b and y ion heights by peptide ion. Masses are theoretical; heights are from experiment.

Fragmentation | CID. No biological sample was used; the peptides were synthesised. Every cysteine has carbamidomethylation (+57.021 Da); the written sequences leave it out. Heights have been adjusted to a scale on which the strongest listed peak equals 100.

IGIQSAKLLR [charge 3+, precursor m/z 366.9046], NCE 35
493.311 : 100.0 <y9^2+>
464.801 : 32.0 <y8^2+>
408.259 : 6.0 <y7^2+>
171.113 : 3.0 <b2>
344.229 : 1.0 <y6^2+>

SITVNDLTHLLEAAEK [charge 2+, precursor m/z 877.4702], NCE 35
777.412 : 100.0 <y14^2+>
1011.547 : 55.0 <y9>
1353.701 : 48.0 <y12>
910.499 : 45.0 <y8>
1336.711 : 39.0 <b12>
726.888 : 30.0 <y13^2+>
1124.631 : 29.0 <y10>
1207.668 : 29.0 <b11>
660.356 : 28.0 <y6>
418.230 : 27.0 <y4>
773.440 : 25.0 <y7>
1239.658 : 24.0 <y11>
1094.584 : 23.0 <b10>
547.272 : 19.0 <y5>
1407.748 : 18.0 <b13>
677.354 : 17.0 <y12^2+>
1478.785 : 15.0 <b14>
1607.828 : 12.0 <b15>
981.500 : 10.0 <b9>
347.193 : 9.0 <y3>
1452.769 : 8.0 <y13>
1553.817 : 7.0 <y14>
668.859 : 6.0 <b12^2+>
302.171 : 5.0 <b3>
630.309 : 4.0 <b6>
276.155 : 3.0 <y2>
704.378 : 3.0 <b13^2+>
833.954 : 3.0 <y15^2+>
401.239 : 2.0 <b4>
604.338 : 2.0 <b11^2+>
620.333 : 2.0 <y11^2+>
743.393 : 2.0 <b7>
844.441 : 2.0 <b8>
515.282 : 1.0 <b5>
562.819 : 1.0 <y10^2+>

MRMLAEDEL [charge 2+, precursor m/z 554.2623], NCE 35
488.742 : 100.0 <y8^2+>
488.715 : 44.4 <b8^2+>
732.353 : 34.7 <b6>
532.273 : 33.3 <b4>
976.477 : 30.6 <y8>
603.311 : 23.6 <b5>
847.380 : 18.1 <b7>
576.251 : 11.1 <y5>
376.171 : 9.7 <y3>
505.214 : 8.3 <y4>
424.194 : 5.6 <b7^2+>
288.149 : 4.2 <b2>
820.376 : 4.2 <y7>
261.145 : 2.8 <y2>
419.189 : 2.8 <b3>
689.335 : 2.8 <y6>

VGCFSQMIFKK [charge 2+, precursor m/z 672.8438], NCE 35
623.310 : 100.0 <y10^2+>
594.799 : 99.0 <y9^2+>
881.491 : 71.0 <y7>
1028.560 : 54.0 <y8>
422.276 : 44.0 <y3>
535.360 : 27.0 <y4>
317.128 : 25.0 <b3>
397.733 : 23.0 <y6^2+>
923.411 : 23.0 <b8>
794.459 : 18.0 <y6>
1070.480 : 17.0 <b9>
666.401 : 14.0 <y5>
275.208 : 12.0 <y2>
1198.575 : 12.0 <b10>
810.327 : 10.0 <b7>
464.196 : 6.0 <b4>
514.784 : 6.0 <y8^2+>
1188.590 : 5.0 <y9>
551.228 : 3.0 <b5>
599.791 : 3.0 <b10^2+>
1245.612 : 3.0 <y10>
441.249 : 2.0 <y7^2+>
679.287 : 1.0 <b6>

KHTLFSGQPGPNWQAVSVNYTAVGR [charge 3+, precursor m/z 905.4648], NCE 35
874.947 : 100.0 <b16^2+>
966.500 : 63.0 <y9>
825.413 : 50.0 <b15^2+>
789.894 : 42.0 <b14^2+>
967.997 : 42.0 <b18^2+>
780.400 : 36.0 <y7>
1065.569 : 35.0 <y10>
1136.606 : 34.0 <y11>
879.468 : 21.0 <y8>
725.865 : 18.0 <b13^2+>
831.423 : 17.0 <y15^2+>
1157.074 : 17.0 <b21^2+>
1264.643 : 17.0 <b12>
1242.127 : 14.0 <b23^2+>
503.294 : 11.0 <y5>
782.897 : 11.0 <y14^2+>
859.934 : 11.0 <y16^2+>
666.357 : 10.0 <y6>
771.415 : 10.0 <b7>
390.704 : 9.0 <y7^2+>
918.463 : 9.0 <b17^2+>
1053.548 : 9.0 <b10>
1192.593 : 9.0 <b22^2+>
1025.019 : 8.0 <b19^2+>
1118.051 : 7.0 <y21^2+>
627.361 : 6.0 <b5>
1106.550 : 6.0 <b20^2+>
1001.000 : 5.0 <y19^2+>
1450.723 : 5.0 <b13>
402.246 : 4.0 <y4>
632.825 : 4.0 <b12^2+>
996.526 : 4.0 <b9>
1044.516 : 4.0 <y20^2+>
1270.638 : 4.0 <b24^2+>
533.288 : 3.0 <y10^2+>
714.393 : 3.0 <b6>
972.490 : 3.0 <y18^2+>
1150.600 : 3.0 <b11>
1174.593 : 3.0 <y22^2+>
331.209 : 2.0 <y3>
367.209 : 2.0 <b3>
440.238 : 2.0 <y8^2+>
527.277 : 2.0 <b10^2+>
568.807 : 2.0 <y11^2+>
575.804 : 2.0 <b11^2+>
1225.117 : 2.0 <y23^2+>
1293.646 : 2.0 <y24^2+>
450.240 : 1.0 <b8^2+>
480.293 : 1.0 <b4>
908.460 : 1.0 <y17^2+>

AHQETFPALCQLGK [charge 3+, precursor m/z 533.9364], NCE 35
443.744 : 100.0 <y8^2+>
714.321 : 38.0 <b6>
698.838 : 23.0 <b12^2+>
498.251 : 18.0 <b9^2+>
605.308 : 15.0 <y5>
718.392 : 12.0 <y6>
727.348 : 12.0 <b13^2+>
886.482 : 12.0 <y8>
441.709 : 10.0 <b8^2+>
406.190 : 7.0 <b7^2+>
696.353 : 7.0 <y12^2+>
357.664 : 5.0 <b6^2+>
359.699 : 5.0 <y6^2+>
789.429 : 5.0 <y7>
204.134 : 4.0 <y2>
642.296 : 4.0 <b11^2+>
882.410 : 4.0 <b8>
445.277 : 3.0 <y4>
517.279 : 3.0 <y9^2+>
567.252 : 3.0 <b5>
578.266 : 3.0 <b10^2+>
317.218 : 2.0 <y3>

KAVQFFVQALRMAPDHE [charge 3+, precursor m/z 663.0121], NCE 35
851.958 : 100.0 <b15^2+>
929.967 : 65.0 <y16^2+>
745.919 : 50.0 <b13^2+>
894.448 : 44.0 <y15^2+>
780.885 : 38.0 <y13^2+>
844.914 : 35.0 <y14^2+>
497.199 : 24.0 <y4>
707.351 : 18.0 <y12^2+>
920.488 : 16.0 <b16^2+>
285.119 : 12.0 <y2>
633.817 : 9.0 <y11^2+>
855.378 : 9.0 <y7>
644.880 : 7.0 <b11^2+>
699.277 : 6.0 <y6>
710.400 : 6.0 <b12^2+>
584.282 : 5.0 <y10^2+>
820.472 : 5.0 <b7>
299.208 : 4.0 <b3>
350.142 : 4.0 <y6^2+>
568.236 : 4.0 <y5>
794.445 : 4.0 <b14^2+>
968.462 : 4.0 <y8>
1039.499 : 4.0 <y9>
566.829 : 3.0 <b10^2+>
574.335 : 3.0 <b5>
721.403 : 3.0 <b6>
1167.557 : 3.0 <y10>
249.103 : 2.0 <y4^2+>
400.146 : 2.0 <y3>
410.739 : 2.0 <b7^2+>
427.266 : 2.0 <b4>
428.193 : 2.0 <y7^2+>
484.735 : 2.0 <y8^2+>
520.253 : 2.0 <y9^2+>
948.530 : 2.0 <b8>
1019.567 : 2.0 <b9>
510.287 : 1.0 <b9^2+>
1132.651 : 1.0 <b10>
1266.626 : 1.0 <y11>

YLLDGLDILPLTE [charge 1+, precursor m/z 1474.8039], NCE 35
1016.566 : 100.0 <b9>
903.482 : 57.0 <b8>
1327.751 : 35.0 <b12>
1226.703 : 20.0 <b11>
790.398 : 19.0 <b7>
572.329 : 12.0 <y5>
675.371 : 9.0 <b6>
459.245 : 8.0 <y4>
970.546 : 8.0 <y9>
1113.619 : 7.0 <b10>
1198.656 : 5.0 <y11>
505.266 : 4.0 <b4>
562.287 : 3.0 <b5>
800.440 : 3.0 <y7>
1085.573 : 3.0 <y10>
913.524 : 2.0 <y8>
685.413 : 1.0 <y6>
1311.741 : 1.0 <y12>

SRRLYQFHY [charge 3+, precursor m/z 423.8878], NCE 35
544.791 : 100.0 <b8^2+>
476.262 : 32.0 <b7^2+>
182.081 : 9.0 <y1>
402.727 : 5.0 <b6^2+>
319.140 : 2.0 <y2>
513.761 : 2.0 <y7^2+>
466.208 : 1.0 <y3>

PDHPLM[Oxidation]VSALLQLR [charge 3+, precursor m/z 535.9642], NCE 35
529.346 : 100.0 <y4>
482.731 : 65.0 <b9^2+>
416.262 : 64.0 <y3>
642.430 : 59.0 <y5>
595.816 : 48.0 <b11^2+>
713.467 : 46.0 <y6>
447.199 : 33.0 <b4>
354.163 : 28.0 <b6^2+>
403.697 : 26.0 <b7^2+>
523.805 : 24.0 <y9^2+>
800.499 : 23.0 <y7>
288.203 : 19.0 <y2>
321.719 : 18.0 <y5^2+>
707.318 : 18.0 <b6>
659.845 : 17.0 <b12^2+>
964.456 : 16.0 <b9>
628.873 : 13.0 <y11^2+>
806.387 : 12.0 <b7>
716.387 : 9.0 <b13^2+>
539.273 : 8.0 <b10^2+>
899.567 : 8.0 <y8>
400.753 : 7.0 <y7^2+>
450.287 : 7.0 <y8^2+>
560.283 : 7.0 <b5>
350.146 : 6.0 <b3>
697.403 : 6.0 <y12^2+>
1077.540 : 6.0 <b10>
175.119 : 5.0 <y1>
265.176 : 5.0 <y4^2+>
357.237 : 5.0 <y6^2+>
893.419 : 4.0 <b8>
213.087 : 3.0 <b2>
580.347 : 3.0 <y10^2+>
280.645 : 2.0 <b5^2+>
754.916 : 2.0 <y13^2+>

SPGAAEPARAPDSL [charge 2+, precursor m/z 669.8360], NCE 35
826.442 : 100.0 <y8>
1026.521 : 29.0 <y10>
955.484 : 28.0 <y9>
513.230 : 27.0 <b6>
908.458 : 17.0 <b10>
560.773 : 14.0 <b12^2+>
604.289 : 14.0 <b13^2+>
626.320 : 11.0 <y13^2+>
384.188 : 8.0 <b5>
431.214 : 8.0 <y4>
837.421 : 8.0 <b9>
313.151 : 7.0 <b4>
502.251 : 6.0 <y5>
1154.580 : 6.0 <y12>
513.764 : 5.0 <y10^2+>
242.114 : 3.0 <b3>
658.352 : 3.0 <y6>
1097.559 : 3.0 <y11>
503.259 : 2.0 <b11^2+>
729.389 : 2.0 <y7>
577.794 : 1.0 <y12^2+>
681.320 : 1.0 <b8>
1120.538 : 1.0 <b12>

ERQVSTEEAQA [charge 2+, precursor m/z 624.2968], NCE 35
579.773 : 100.0 <b10^2+>
515.744 : 42.0 <b9^2+>
1030.480 : 38.0 <b9>
513.278 : 35.0 <b4>
959.443 : 33.0 <b8>
830.400 : 25.0 <b7>
735.316 : 18.0 <y7>
600.310 : 14.0 <b5>
480.225 : 13.0 <b8^2+>
701.358 : 12.0 <b6>
218.114 : 8.0 <y2>
559.775 : 8.0 <y10^2+>
648.284 : 7.0 <y6>
547.236 : 6.0 <y5>
289.151 : 5.0 <y3>
418.193 : 5.0 <y4>
962.443 : 4.0 <y9>
414.210 : 3.0 <b3>
834.384 : 3.0 <y8>
286.151 : 2.0 <b2>

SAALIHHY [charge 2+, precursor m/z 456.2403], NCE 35
377.206 : 100.0 <y6^2+>
569.283 : 71.0 <y4>
230.114 : 43.0 <b3>
753.404 : 42.0 <y6>
682.367 : 36.0 <y5>
319.140 : 32.0 <y2>
343.198 : 26.0 <b4>
159.076 : 20.0 <b2>
412.724 : 15.0 <y7^2+>
730.399 : 12.0 <b7>
365.703 : 9.0 <b7^2+>
182.081 : 8.0 <y1>
341.687 : 8.0 <y5^2+>
593.341 : 6.0 <b6>
285.145 : 2.0 <y4^2+>
297.174 : 1.0 <b6^2+>

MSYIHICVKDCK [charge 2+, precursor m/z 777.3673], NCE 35
1059.507 : 100.0 <y8>
809.364 : 76.0 <y6>
1247.591 : 75.0 <b10>
745.370 : 74.0 <b6>
922.448 : 70.0 <y7>
307.143 : 57.0 <y2>
632.286 : 44.0 <b5>
1004.469 : 33.0 <b8>
649.334 : 32.0 <y5>
668.331 : 28.0 <y10^2+>
586.799 : 25.0 <y9^2+>
530.257 : 24.0 <y8^2+>
422.170 : 23.0 <y3>
1132.564 : 22.0 <b9>
905.401 : 21.0 <b7>
550.265 : 20.0 <y4>
711.847 : 19.0 <y11^2+>
382.143 : 18.0 <b3>
704.315 : 12.0 <b11^2+>
1172.591 : 12.0 <y9>
495.227 : 8.0 <b4>
624.299 : 6.0 <b10^2+>
1335.655 : 4.0 <y10>
1407.622 : 3.0 <b11>
373.189 : 2.0 <b6^2+>
405.186 : 2.0 <y6^2+>
502.738 : 2.0 <b8^2+>
1422.687 : 1.0 <y11>